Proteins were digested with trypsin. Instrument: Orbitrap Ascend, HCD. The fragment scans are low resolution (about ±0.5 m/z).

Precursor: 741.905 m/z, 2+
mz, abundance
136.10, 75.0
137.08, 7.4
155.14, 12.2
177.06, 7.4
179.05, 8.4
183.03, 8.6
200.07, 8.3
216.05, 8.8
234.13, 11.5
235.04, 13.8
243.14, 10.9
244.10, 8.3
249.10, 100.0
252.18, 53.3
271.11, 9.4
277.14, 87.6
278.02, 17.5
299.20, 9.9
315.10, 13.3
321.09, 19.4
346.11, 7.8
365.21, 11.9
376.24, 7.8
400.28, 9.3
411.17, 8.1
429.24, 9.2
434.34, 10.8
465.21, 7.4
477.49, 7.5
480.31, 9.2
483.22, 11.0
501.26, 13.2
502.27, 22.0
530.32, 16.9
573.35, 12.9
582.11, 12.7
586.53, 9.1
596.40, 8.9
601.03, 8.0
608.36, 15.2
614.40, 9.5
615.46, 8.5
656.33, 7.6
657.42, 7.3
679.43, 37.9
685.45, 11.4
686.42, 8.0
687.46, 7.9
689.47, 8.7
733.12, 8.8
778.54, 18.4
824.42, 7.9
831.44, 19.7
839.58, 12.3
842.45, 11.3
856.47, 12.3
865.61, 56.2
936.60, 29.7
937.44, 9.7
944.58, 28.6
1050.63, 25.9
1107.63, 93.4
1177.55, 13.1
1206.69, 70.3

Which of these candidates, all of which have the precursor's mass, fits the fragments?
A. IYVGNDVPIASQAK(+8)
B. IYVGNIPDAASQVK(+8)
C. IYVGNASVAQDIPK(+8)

The answer is C, IYVGNASVAQDIPK(+8).

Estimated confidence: 0.99
Labelled peaks:
ion	m/z
imm Y	136.10
y1	155.14
y2-18	234.13
a2	249.10
y2	252.18
b2	277.14
y3	365.21
b3	376.24
y4	480.31
b5-17	530.32
y5	608.36
y6	679.43
y13^2+	685.45
p-18^2+	733.12
y7	778.54
y8	865.61
y9	936.60
y9 13C	937.44
y10	1050.63
y11	1107.63
y12	1206.69